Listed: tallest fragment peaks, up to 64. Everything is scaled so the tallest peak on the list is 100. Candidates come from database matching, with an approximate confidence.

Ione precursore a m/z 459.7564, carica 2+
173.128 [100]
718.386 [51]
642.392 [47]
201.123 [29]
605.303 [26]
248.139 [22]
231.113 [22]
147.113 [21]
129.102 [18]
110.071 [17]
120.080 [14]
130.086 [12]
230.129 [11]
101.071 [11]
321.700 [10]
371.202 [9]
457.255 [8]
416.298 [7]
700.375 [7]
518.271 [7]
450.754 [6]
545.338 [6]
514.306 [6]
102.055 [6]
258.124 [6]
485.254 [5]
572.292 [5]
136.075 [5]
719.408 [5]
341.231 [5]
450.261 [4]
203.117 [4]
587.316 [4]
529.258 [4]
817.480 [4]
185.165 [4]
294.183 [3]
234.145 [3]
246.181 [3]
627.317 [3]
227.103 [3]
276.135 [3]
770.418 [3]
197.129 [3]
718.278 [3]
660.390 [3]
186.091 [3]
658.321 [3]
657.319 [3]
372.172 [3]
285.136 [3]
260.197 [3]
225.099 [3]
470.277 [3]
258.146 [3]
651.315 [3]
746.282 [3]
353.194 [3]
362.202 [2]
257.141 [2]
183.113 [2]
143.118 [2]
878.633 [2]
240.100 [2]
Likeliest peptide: TVISFHSK
Est. probability: 99%
PTMs: none
Calculated monoisotopic mass: 917.4971 Da
Precursor error: +1.3 ppm
Explained intensity: 55%
Bonds covered: 6 of 7
Species: Homo sapiens
Order not fixed by the main ion series: T1-V2
What each peak is: y1 = 147.113, y2 = 234.145, y3 = 371.202, y4 = 518.271, y5 = 605.303, y6 = 718.386, b2 = 201.123, y1-H2O = 129.102, y1-NH3 = 130.086, y3-H2O = 353.194, y6-H2O = 700.375, b2-H2O = 183.113, a2 = 173.128, precursor-H2O^2 = 450.754, int(HS) = 225.099, int(FH-CO) = 257.141, int(FH) = 285.136, imm H = 110.071, imm F = 120.080

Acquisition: Source organism: Homo sapiens. enzyme=trypsin. The fragmentation method was HCD.